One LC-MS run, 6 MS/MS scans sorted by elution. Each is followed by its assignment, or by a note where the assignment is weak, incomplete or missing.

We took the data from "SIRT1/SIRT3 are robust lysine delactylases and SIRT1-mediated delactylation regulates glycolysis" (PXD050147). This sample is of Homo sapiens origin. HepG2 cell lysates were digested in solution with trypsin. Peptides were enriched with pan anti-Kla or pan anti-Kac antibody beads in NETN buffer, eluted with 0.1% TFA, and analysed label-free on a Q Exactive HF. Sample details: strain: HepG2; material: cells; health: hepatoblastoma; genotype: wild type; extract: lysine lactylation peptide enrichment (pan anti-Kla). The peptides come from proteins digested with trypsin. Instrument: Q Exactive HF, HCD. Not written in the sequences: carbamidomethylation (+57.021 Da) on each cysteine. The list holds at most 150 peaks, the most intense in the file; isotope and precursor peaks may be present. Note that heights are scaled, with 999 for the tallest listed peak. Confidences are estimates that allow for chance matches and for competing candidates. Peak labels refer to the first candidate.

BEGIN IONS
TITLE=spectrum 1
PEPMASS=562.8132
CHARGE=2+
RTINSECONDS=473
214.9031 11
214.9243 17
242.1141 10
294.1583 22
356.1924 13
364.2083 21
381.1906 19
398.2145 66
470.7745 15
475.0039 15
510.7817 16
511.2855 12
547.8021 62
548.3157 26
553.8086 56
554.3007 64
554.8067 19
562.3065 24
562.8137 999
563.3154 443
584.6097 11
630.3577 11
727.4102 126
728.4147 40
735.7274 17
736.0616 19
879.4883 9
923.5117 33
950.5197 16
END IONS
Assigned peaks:
630.3577 → y5
727.4102 → y6
364.2083 → y6^2
470.7745 → y8^2
242.1141 → b3
398.2145 → b4
923.5117 → y8-NH3
510.7817 → y9-NH3^2
381.1906 → b4-NH3
553.8086 → p-H2O^2
554.3007 → p-NH3^2
562.8137 → p^2
511.2855 → y9-NH3^2 M+1
554.8067 → p-NH3^2 M+1
563.3154 → p^2 M+1
728.4147 → y6 M+1
Proposed peptide: SPGRPPK[+72.0211]SAR
How sure: 0.70

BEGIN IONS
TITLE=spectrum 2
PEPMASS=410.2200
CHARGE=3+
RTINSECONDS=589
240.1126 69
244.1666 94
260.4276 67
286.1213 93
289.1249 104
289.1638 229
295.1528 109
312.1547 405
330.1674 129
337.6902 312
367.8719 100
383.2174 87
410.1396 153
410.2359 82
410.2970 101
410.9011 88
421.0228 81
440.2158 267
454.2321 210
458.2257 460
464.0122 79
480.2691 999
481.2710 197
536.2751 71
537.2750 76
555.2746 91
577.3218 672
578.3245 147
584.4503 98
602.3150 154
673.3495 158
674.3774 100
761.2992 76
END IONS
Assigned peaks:
383.2174 → y3
480.2691 → y4
577.3218 → y5
289.1638 → y5^2
674.3774 → y6
337.6902 → y6^2
330.1674 → b2
458.2257 → b3
555.2746 → b4
295.1528 → y2-NH3
312.1547 → b2-H2O
440.2158 → b3-H2O
537.2750 → b4-H2O
481.2710 → y4 M+1
578.3245 → y5 M+1
Proposed peptide: EK[+72.0211]QPPPPAHR
How sure: 0.75

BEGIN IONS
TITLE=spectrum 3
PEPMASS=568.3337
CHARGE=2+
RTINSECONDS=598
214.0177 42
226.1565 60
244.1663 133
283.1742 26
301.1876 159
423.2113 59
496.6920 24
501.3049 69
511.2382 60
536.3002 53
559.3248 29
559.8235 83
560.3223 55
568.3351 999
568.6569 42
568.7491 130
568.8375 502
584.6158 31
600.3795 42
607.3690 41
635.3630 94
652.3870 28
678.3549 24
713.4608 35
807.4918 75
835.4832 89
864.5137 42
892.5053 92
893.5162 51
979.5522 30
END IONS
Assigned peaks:
244.1663 → y2
301.1876 → y3
501.3049 → y4
600.3795 → y5
713.4608 → y6
979.5522 → y8
423.2113 → b3
536.3002 → b4
635.3630 → b5
835.4832 → b6
892.5053 → b7
226.1565 → y2-H2O
607.3690 → a5
807.4918 → a6
864.5137 → a7
559.3248 → p-H2O^2
559.8235 → p-NH3^2
568.3351 → p^2
560.3223 → p-NH3^2 M+1
568.8375 → p^2 M+1
893.5162 → b7 M+1
Proposed peptide: RHELVK[+72.0211]GPK
How sure: 0.90

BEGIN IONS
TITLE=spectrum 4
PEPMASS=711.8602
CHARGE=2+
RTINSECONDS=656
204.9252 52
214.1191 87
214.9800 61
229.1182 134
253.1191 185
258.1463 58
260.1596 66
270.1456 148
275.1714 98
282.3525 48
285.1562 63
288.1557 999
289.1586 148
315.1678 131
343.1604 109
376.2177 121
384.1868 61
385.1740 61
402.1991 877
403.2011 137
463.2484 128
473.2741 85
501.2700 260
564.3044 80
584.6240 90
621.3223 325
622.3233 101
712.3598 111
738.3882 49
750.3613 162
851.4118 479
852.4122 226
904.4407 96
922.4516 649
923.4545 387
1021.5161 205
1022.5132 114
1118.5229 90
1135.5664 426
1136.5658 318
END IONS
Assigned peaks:
275.1714 → y2
376.2177 → y3
463.2484 → y4
564.3044 → y5
621.3223 → y6
750.3613 → y7
851.4118 → y8
922.4516 → y9
1021.5161 → y10
1135.5664 → y11
288.1557 → b2
402.1991 → b3
501.2700 → b4
258.1463 → y2-NH3
904.4407 → y9-H2O
1118.5229 → y11-NH3
270.1456 → b2-H2O
384.1868 → b3-H2O
385.1740 → b3-NH3
260.1596 → a2
473.2741 → a4
214.1191 → internal NV
285.1562 → internal NVA
315.1678 → internal K[+72.0211]N
289.1586 → b2 M+1
403.2011 → b3 M+1
622.3233 → y6 M+1
852.4122 → y8 M+1
923.4545 → y9 M+1
1022.5132 → y10 M+1
1136.5658 → y11 M+1
Proposed peptide: SK[+72.0211]NVATEGTSTQK
How sure: 0.90

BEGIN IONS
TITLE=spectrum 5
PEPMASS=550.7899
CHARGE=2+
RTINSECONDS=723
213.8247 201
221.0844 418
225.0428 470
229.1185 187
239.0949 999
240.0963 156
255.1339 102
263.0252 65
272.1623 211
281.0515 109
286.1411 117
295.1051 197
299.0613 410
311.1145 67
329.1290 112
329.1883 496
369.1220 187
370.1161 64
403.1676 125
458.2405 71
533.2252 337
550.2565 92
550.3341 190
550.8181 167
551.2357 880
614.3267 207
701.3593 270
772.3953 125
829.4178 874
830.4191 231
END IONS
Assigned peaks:
458.2405 → y4
614.3267 → y6
701.3593 → y7
829.4178 → y9
272.1623 → b2
329.1883 → b3
772.3953 → b8
255.1339 → b2-NH3
286.1411 → internal GVE
830.4191 → y9 M+1
Proposed peptide: AK[+72.0211]GASGVEPGR
How sure: 0.90

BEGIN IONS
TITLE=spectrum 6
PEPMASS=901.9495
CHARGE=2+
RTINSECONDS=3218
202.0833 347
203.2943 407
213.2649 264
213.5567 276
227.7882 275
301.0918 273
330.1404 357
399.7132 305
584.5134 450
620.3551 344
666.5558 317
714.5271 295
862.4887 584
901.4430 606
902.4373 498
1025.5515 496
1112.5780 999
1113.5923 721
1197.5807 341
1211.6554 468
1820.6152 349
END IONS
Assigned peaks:
620.3551 → y5
862.4887 → y7
1025.5515 → y8
1112.5780 → y9
1211.6554 → y10
202.0833 → b2
330.1404 → b3
901.4430 → p^2
Proposed peptide: NSQSSSVSYLESK[+72.0211]SVK isolated at M+1
How sure: 0.35
Not ruled out: NSQSSSVSYLESKSVK[+72.0211] isolated at M+1 (prob. 0.05)